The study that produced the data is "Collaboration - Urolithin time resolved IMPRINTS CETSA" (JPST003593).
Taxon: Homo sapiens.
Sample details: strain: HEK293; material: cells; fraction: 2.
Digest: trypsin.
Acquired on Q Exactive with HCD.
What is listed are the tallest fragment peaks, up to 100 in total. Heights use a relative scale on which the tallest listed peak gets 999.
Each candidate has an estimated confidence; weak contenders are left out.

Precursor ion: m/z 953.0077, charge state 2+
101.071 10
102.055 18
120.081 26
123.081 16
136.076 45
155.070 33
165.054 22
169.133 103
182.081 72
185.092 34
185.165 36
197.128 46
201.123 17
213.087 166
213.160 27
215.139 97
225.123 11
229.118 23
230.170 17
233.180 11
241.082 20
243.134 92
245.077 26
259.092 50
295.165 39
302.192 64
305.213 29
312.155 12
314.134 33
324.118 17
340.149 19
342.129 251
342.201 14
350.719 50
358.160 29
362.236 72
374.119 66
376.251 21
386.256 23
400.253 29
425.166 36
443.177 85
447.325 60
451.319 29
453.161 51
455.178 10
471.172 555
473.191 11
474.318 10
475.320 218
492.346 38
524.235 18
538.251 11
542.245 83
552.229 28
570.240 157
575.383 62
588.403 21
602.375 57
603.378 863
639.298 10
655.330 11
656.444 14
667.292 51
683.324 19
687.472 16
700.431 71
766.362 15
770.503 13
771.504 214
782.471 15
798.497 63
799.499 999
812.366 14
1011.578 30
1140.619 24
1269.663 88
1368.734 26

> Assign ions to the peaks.
799.50: b5, 603.38: b3, 471.17: int(PDEE), 342.13: int(PDE), 475.32: b2, 771.50: a5, 213.09: int(PD), 570.24: int(PDEEV), 169.13: int(PV-CO), 215.14: int(IE-CO), 243.13: int(IE), 1269.66: b9, 362.24: b1, 182.08: y1, 700.43: b4, 374.12: int(DEE), 575.38: a3, 447.33: a2, 667.29: int(PVPDEE), 259.09: int(EE), 197.13: int(PV), 136.08: imm. Y, 295.17: y2, 185.17: int(VI-CO), 185.09: int(PD-CO), 1011.58: b7, 305.21: cleaved tag, 358.16: int(EEV), 213.16: int(VI), 245.08: int(DE), 1368.73: b10, 1140.62: b8, 229.12: int(EV), 241.08: int(EE-H2O), 683.32: int(PDEEVI), 340.15: int(EEV-H2O), 102.06: imm. E, 324.12: int(PDE-H2O), 201.12: int(EV-CO), 782.47: b5-NH3, 342.20: int(EVI), 312.16: int(VPD), 473.19: int(DEEV), 225.12: int(IE-H2O), 538.25: int(PVPDE), 101.07: imm. Q

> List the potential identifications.
(+304.21)-GLQPVPDEEVIELY
Reliability: very strong

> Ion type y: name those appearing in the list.
y1 and y2.